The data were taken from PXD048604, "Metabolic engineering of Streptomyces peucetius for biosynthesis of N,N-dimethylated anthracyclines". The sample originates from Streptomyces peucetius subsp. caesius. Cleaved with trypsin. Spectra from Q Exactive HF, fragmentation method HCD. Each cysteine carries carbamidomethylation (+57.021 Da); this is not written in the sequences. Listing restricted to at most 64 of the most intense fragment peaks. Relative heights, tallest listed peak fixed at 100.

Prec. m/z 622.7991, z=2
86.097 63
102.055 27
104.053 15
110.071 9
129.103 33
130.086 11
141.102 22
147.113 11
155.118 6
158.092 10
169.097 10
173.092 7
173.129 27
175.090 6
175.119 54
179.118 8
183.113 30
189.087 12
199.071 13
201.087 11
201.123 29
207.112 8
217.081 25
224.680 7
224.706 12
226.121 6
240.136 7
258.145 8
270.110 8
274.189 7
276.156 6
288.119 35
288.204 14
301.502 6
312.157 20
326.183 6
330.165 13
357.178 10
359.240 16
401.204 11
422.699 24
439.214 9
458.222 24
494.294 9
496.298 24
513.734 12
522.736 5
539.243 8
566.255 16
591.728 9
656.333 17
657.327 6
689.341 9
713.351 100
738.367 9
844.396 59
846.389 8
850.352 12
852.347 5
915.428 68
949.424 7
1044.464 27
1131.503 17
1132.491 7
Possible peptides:
#1 LSEAMGCHAIR 99%
Modifications: only the fixed ones
Formula: C50H85N17O16S2
Mass error: +2.8 ppm
From protein: Acetolactate synthase (OGH68_26050, A0ABY6IC68)
Residues: 549-559
Species: Streptomyces peucetius
Order taken from the database: none
Peaks accounted for: {"y6": 713.351, "y8": 915.428, "Imm-L/I": 86.097, "y7": 844.396, "y1": 175.119, "int. SEA": 288.119, "b2-H2O": 183.113, "b2": 201.123, "Imm-E": 102.055, "a2": 173.129, "y9": 1044.464, "int. SE": 217.081, "y7^2+": 422.699, "y8^2+": 458.222, "y4": 496.298, "b3-H2O": 312.157, "y5": 656.333, "y10": 1131.503, "y10^2+": 566.255, "y3": 359.240, "Imm-M": 104.053, "y2": 288.204, "b3": 330.165, "int. SE-H2O": 199.071, "y9-H2O^2+": 513.734, "int. SE-CO": 189.087, "b4": 401.204, "int. EA": 201.087, "y6^2+": 357.178, "y1-NH3": 158.092, "Imm-H": 110.071, "int. SEA-H2O": 270.110, "int. EA-CO": 173.092, "y9^2+": 522.736}